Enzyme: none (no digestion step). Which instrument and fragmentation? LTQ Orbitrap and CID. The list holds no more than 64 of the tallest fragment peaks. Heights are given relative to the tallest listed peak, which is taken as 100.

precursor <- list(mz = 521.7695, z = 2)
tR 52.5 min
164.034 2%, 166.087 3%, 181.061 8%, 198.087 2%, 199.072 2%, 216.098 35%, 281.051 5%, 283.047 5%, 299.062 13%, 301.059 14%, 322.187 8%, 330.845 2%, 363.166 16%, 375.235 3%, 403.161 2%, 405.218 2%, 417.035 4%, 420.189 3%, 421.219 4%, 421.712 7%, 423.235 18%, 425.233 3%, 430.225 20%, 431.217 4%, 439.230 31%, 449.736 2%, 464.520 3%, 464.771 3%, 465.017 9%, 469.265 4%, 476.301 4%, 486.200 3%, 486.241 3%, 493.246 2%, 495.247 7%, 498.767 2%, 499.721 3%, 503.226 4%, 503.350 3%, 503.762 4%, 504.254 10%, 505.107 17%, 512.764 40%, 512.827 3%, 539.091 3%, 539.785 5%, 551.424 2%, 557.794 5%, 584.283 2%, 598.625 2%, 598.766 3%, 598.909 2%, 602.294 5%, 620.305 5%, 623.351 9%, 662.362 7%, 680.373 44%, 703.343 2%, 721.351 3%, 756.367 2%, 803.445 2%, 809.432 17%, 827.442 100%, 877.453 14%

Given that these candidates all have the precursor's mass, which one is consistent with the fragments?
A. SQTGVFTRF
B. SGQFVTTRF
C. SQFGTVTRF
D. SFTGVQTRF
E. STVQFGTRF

C: SQFGTVTRF.

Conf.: confident
Labelled peaks:
827.442 y7
680.373 y6
512.764 parent-H2O++
216.098 b2
439.230 b8++
430.225 b8-H2O++
423.235 y3
809.432 y7-H2O
363.166 b3
877.453 b8
623.351 y5
322.187 y2
662.362 y6-H2O
602.294 b6-H2O
620.305 b6
503.226 b5-H2O
721.351 b7
166.087 y1
420.189 b4
703.343 b7-H2O
199.072 b2-NH3
198.087 b2-H2O
403.161 b4-NH3